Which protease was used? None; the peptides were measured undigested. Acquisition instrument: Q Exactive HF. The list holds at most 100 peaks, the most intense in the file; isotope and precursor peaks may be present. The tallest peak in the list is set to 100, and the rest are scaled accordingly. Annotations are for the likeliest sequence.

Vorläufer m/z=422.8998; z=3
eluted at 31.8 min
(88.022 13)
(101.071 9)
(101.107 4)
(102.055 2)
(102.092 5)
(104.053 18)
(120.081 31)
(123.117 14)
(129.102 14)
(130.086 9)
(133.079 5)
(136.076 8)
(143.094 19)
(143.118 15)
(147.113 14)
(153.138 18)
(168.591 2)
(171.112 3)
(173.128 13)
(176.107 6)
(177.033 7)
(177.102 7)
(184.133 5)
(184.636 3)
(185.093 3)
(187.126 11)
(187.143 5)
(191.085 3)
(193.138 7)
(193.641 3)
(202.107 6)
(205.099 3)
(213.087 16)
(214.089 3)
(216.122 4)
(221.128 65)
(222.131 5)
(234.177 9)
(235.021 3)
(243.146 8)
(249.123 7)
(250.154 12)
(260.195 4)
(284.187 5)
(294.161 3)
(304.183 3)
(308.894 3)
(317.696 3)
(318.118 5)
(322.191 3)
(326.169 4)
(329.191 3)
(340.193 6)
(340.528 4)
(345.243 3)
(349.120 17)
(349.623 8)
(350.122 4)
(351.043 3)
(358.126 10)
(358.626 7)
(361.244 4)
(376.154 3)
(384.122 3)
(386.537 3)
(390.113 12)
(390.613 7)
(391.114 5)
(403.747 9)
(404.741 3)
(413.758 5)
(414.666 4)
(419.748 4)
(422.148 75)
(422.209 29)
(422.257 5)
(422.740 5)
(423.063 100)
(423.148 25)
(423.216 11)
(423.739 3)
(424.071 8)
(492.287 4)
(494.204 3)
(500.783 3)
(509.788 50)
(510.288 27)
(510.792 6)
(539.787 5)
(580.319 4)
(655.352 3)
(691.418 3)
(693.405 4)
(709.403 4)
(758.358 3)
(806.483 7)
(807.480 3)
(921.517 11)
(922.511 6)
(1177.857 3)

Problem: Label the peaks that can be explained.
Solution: 147.11 [y1 +K], 580.32 [y4 +RNY], 693.41 [y5 +I], 806.48 [y6 +I], 403.75 [y6^2], 921.52 [y7 +D], 509.79 [y8^2 +P], 340.19 [y8^3], 249.12 [b2 +TF], 129.10 [y1-H2O], 130.09 [y1-NH3], 500.78 [y8-H2O^2], 221.13 [a2], 326.17 [int PDI], 709.40 [int PDIIRN], 101.11 [immonium K], 120.08 [immonium F], 136.08 [immonium Y], 222.13 [a2 iso1], 340.53 [y8^3 iso1], 510.29 [y8^2 iso1], 510.79 [y8^2 iso2], 807.48 [y6 iso1]

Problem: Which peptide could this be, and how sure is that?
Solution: TFPDIIRNYK
Match confidence: 99%
Other possibilities: none found